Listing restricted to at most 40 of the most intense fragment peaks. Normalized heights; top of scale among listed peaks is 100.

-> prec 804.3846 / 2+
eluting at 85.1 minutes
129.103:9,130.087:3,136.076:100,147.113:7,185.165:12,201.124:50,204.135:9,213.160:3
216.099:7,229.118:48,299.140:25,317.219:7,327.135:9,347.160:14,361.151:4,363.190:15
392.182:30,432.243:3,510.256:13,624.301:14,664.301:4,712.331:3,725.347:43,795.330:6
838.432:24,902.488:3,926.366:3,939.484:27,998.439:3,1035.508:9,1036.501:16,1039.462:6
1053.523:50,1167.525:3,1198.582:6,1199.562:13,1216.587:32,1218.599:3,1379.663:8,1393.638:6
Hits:
- DLYYNTITNFSEK, 99%
Molecular formula: C73H106N16O25
Explained intensity: 86%
Bonds covered: 10 of 12
Organism: Homo sapiens
Peak assignments: y1-H2O 129.103; y1-NH3 130.087; imm. Y 136.076; y1 147.113; a2 201.124; internal-NT 216.099; b2 229.118; internal-YY-CO 299.140; internal-YY 327.135; y3 363.190; b3 392.182; y4 510.256; y5 624.301; y6 725.347; y7 838.432; y8 939.484; y9-H2O 1035.508; y9-NH3 1036.501; y9 1053.523; y10-H2O 1198.582; y10-NH3 1199.562; y10 1216.587; y11 1379.663

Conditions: Material from Homo sapiens was analysed. MS/MS fragmentation: HCD.